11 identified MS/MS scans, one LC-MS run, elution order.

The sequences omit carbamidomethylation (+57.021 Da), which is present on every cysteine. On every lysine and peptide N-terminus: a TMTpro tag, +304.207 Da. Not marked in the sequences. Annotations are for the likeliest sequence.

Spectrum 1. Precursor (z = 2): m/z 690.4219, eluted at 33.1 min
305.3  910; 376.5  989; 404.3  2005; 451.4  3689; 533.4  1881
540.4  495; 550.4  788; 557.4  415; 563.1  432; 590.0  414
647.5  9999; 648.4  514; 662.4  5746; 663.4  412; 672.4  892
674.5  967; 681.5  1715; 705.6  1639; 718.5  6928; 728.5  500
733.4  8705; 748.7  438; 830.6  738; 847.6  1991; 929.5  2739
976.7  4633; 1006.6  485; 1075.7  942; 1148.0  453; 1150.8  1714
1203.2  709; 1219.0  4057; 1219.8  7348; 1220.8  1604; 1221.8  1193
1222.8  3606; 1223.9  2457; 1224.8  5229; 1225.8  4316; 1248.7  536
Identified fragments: 451.4 [y1], 550.4 [y2], 647.5 [y3], 718.5 [y4], 847.6 [y5], 976.7 [y6], 404.3 [b1], 533.4 [b2], 662.4 [b3], 733.4 [b4], 929.5 [b6], 681.5 [precursor-H2O^2+], 648.4 [y3 isotope], 663.4 [b3 isotope]
Likeliest peptide: VEEAPVK
Confidence: very strong, 99%
Intensity explained: 54%
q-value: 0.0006

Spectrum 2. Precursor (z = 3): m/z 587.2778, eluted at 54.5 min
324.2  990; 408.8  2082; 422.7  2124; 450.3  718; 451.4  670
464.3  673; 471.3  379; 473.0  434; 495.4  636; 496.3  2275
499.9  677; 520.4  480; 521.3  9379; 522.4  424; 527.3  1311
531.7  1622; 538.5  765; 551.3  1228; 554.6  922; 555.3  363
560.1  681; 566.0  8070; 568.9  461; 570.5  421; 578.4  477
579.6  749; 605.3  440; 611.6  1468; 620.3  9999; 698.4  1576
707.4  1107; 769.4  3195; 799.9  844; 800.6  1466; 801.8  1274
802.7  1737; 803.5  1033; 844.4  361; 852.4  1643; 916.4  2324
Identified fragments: 450.3 [y4], 551.3 [y5], 698.4 [y6], 769.4 [y7], 916.4 [y8], 527.3 [y9^2+], 620.3 [y10^2+], 521.3 [b2], 707.4 [b3], 844.4 [b4], 422.7 [b4^2+], 496.3 [b5^2+], 531.7 [b6^2+], 605.3 [b7^2+], 522.4 [b2 isotope]
Likeliest peptide: TDWHM[+15.9949]AFTGMSR
Confidence: very strong, 99%
Intensity explained: 56%
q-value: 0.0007

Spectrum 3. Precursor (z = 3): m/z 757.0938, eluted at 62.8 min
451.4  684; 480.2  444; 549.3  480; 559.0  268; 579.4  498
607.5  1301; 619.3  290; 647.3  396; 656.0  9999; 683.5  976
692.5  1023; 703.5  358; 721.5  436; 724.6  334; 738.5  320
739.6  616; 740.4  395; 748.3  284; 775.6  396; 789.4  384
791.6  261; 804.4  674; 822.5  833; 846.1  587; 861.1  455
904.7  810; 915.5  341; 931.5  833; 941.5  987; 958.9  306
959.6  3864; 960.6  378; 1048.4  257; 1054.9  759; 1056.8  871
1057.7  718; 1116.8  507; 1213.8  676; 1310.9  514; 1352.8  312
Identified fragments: 451.4 [y1], 579.4 [y2], 692.5 [y3], 791.6 [y4], 904.7 [y5], 1116.8 [y7], 559.0 [y7^2+], 1213.8 [y8], 607.5 [y8^2+], 1310.9 [y9], 656.0 [y9^2+], 724.6 [y10^2+], 861.1 [y13^2+], 549.3 [b2], 721.5 [b4], 822.5 [b5], 959.6 [b6], 683.5 [b10^2+], 789.4 [b12^2+], 846.1 [b13^2+], 703.5 [b4-H2O], 804.4 [b5-H2O], 941.5 [b6-H2O], 931.5 [a6], 960.6 [b6 isotope]
Likeliest peptide: EDATTHPPPDLVLQK
Confidence: very strong, 99%
Intensity explained: 81%
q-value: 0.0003

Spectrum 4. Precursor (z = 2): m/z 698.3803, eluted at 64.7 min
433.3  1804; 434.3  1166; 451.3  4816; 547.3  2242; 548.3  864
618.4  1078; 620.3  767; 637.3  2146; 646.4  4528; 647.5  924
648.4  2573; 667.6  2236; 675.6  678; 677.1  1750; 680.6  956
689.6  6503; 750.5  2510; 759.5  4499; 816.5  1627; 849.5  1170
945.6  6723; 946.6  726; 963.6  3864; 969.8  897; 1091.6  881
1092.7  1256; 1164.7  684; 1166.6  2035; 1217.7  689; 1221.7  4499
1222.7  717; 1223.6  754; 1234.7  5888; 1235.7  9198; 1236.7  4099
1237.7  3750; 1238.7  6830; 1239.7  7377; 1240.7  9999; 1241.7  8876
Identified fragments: 451.3 [y3], 637.3 [y5], 750.5 [y6], 849.5 [y7], 963.6 [y8], 433.3 [b1], 547.3 [b2], 646.4 [b3], 759.5 [b4], 816.5 [b5], 945.6 [b6], 1092.7 [b7], 1221.7 [b8], 620.3 [y5-NH3], 618.4 [a3], 689.6 [precursor-H2O^2+], 548.3 [b2 isotope], 647.5 [b3 isotope], 1222.7 [b8 isotope]
Likeliest peptide: QNVLGEFER
Confidence: very strong, 99%
Intensity explained: 42%
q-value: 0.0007

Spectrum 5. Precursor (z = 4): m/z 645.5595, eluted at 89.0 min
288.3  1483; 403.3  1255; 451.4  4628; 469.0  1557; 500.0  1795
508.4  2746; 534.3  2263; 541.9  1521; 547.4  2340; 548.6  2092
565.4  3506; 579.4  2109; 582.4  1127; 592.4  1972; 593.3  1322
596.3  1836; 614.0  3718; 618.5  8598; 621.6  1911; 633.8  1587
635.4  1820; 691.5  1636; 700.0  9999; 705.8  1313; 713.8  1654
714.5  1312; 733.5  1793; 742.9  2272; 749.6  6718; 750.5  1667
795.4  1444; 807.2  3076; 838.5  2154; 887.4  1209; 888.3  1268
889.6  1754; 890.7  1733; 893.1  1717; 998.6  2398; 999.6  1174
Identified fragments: 288.3 [y2], 403.3 [y3], 534.3 [y4], 635.4 [y5], 795.4 [y6], 541.9 [y9^2+], 618.5 [b8^2+], 700.0 [b9^2+], 749.6 [b10^2+], 807.2 [b11^2+], 893.1 [b13^2+], 582.4 [y10-H2O^2+]
Likeliest peptide: CSVIRDSLYVDGDCTMDIR
Confidence: very strong, 99%
Intensity explained: 42%
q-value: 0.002

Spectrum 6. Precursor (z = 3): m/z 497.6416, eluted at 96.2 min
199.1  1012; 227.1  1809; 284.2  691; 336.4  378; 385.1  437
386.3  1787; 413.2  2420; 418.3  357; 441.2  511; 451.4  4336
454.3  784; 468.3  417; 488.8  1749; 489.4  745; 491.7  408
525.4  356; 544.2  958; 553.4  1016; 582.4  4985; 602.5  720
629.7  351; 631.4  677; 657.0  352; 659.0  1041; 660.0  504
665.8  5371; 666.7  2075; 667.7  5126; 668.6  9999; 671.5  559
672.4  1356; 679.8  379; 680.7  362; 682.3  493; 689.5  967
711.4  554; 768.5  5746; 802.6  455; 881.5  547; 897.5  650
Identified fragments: 386.3 [y4], 418.3 [b1], 489.4 [b2], 602.5 [b3], 802.6 [b5], 553.4 [b7^2+], 659.0 [b10^2+], 672.4 [y6-NH3], 671.5 [b4-H2O], 689.5 [y6 or b4]
Likeliest peptide: LALSLFRPGGR
Confidence: strong, 90%
Intensity explained: 14%
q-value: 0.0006

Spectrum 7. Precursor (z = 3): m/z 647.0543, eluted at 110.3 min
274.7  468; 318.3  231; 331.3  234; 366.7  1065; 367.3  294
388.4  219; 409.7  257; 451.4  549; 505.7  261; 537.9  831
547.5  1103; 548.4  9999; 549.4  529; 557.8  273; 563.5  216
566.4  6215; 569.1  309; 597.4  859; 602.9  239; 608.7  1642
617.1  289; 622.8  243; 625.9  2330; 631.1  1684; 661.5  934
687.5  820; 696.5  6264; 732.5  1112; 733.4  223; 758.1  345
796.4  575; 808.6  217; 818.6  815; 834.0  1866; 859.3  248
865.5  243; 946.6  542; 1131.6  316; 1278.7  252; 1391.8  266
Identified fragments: 451.4 [y1], 548.4 [y2], 661.5 [y3], 331.3 [y3^2+], 808.6 [y4], 865.5 [y5], 547.5 [b2], 818.6 [b5], 946.6 [b6], 537.9 [b7^2+], 1131.6 [b8], 566.4 [b8^2+], 1278.7 [b9], 1391.8 [b10], 696.5 [b10^2+], 631.1 [b9-H2O^2+], 687.5 [b10-H2O^2+ or b4-H2O], 549.4 [y2 isotope]
Likeliest peptide: ELTGIQQGFLPK
Confidence: very strong, 99%
Intensity explained: 70%
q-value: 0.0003

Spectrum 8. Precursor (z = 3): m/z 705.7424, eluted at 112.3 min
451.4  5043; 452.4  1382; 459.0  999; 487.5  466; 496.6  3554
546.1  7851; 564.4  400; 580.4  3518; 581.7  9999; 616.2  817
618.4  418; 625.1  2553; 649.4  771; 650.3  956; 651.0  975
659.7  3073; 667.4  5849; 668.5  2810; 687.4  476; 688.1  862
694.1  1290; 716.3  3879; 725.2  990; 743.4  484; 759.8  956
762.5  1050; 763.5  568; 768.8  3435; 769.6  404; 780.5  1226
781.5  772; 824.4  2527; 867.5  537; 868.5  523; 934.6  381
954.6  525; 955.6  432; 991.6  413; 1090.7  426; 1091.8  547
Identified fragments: 451.4 [y1], 580.4 [y2], 667.4 [y3], 780.5 [y4], 867.5 [y5], 954.6 [y6], 762.5 [b5], 934.6 [b7], 991.6 [b8], 496.6 [b8^2+], 1090.7 [b9], 546.1 [b9^2+], 581.7 [b10^2+], 625.1 [b11^2+], 725.2 [b13^2+], 768.8 [b14^2+], 649.4 [y3-H2O], 487.5 [b8-H2O^2+], 659.7 [b12-H2O^2+], 452.4 [y1 isotope], 781.5 [y4 isotope]
Likeliest peptide: IASSVTAGVASSLSEK
Confidence: very strong, 99%
Intensity explained: 73%
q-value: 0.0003

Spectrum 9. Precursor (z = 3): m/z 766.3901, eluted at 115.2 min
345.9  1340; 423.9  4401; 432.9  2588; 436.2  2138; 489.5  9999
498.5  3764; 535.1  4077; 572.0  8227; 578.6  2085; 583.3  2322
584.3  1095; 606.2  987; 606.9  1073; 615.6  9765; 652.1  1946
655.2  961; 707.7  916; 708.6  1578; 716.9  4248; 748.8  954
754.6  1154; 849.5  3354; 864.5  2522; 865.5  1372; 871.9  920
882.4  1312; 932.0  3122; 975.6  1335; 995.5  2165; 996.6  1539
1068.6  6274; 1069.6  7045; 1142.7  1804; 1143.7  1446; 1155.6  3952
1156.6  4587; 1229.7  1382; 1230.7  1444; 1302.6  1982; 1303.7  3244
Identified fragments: 436.2 [y4], 583.3 [y5], 1068.6 [y10], 535.1 [y10^2+], 1155.6 [y11], 578.6 [y11^2+], 1302.6 [y12], 652.1 [y12^2+], 882.4 [b7], 995.5 [b8], 498.5 [b8^2+], 1142.7 [b9], 572.0 [b9^2+], 1229.7 [b10], 615.6 [b10^2+], 707.7 [b12^2+], 864.5 [b7-H2O], 708.6 [y13^2+ or b5], 584.3 [y5 isotope], 865.5 [b7-H2O isotope], 996.6 [b8 isotope], 1143.7 [b9 isotope]
Likeliest peptide: SASSASSLFSPSSTLFSSSR
Confidence: strong, 90%
Intensity explained: 55%
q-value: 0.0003

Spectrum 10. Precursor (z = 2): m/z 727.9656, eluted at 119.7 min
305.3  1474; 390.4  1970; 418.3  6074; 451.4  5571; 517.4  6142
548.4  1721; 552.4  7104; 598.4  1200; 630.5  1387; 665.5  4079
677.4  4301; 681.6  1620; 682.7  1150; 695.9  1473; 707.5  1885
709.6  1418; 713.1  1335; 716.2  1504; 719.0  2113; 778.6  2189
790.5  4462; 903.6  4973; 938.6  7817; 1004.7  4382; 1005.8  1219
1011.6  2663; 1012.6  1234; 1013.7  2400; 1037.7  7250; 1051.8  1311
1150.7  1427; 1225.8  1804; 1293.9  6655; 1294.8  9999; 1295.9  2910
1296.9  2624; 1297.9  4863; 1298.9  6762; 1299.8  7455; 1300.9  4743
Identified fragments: 451.4 [y1], 552.4 [y2], 665.5 [y3], 778.6 [y4], 938.6 [y5], 1037.7 [y6], 418.3 [b1], 517.4 [b2], 677.4 [b3], 790.5 [b4], 903.6 [b5], 1004.7 [b6], 390.4 [a1], 719.0 [precursor-H2O^2+], 1005.8 [b6 isotope]
Likeliest peptide: LVCLLTK
Confidence: very strong, 99%
Intensity explained: 49%
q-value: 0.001

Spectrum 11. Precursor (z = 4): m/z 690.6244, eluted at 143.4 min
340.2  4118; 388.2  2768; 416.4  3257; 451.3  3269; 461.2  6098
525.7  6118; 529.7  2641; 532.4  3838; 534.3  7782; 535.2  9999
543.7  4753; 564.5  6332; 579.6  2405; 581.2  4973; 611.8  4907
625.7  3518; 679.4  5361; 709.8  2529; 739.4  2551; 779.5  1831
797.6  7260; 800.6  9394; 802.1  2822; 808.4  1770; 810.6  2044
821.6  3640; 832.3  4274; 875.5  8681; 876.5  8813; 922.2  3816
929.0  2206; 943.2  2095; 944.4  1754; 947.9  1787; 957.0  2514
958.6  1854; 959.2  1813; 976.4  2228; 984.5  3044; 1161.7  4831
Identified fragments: 875.5 [y7], 532.4 [y9^2+], 581.2 [y10^2+], 976.4 [y14^2+], 808.4 [b5], 800.6 [b9^2+], 943.2 [b12^2+], 534.3 [a3]
Likeliest peptide: EGADMLM[+15.9949]VKPGMPYLDIVR
Confidence: strong, 85%
Next best: something else (very weak, 15%)
Intensity explained: 25%
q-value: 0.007

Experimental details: This one is from Homo sapiens. HEK293T lysate mixed with EGTA, CaCl2, MgCl2 or both, heated 42-62 °C, soluble fraction collected; reduced, alkylated, SP3 cleanup, LysC/trypsin digestion, TMTpro labelling, fractionation; Orbitrap Eclipse LC-MS/MS. Experimental condition: strain: HEK293T; material: cell lysate, soluble fraction after heating; treatment: thermal gradient 42-62 °C (PISA); fraction: 2. The protease used was trypsin. Spectra were recorded on Orbitrap Eclipse using CID fragmentation. Expect fragment mass errors of up to 0.5 m/z.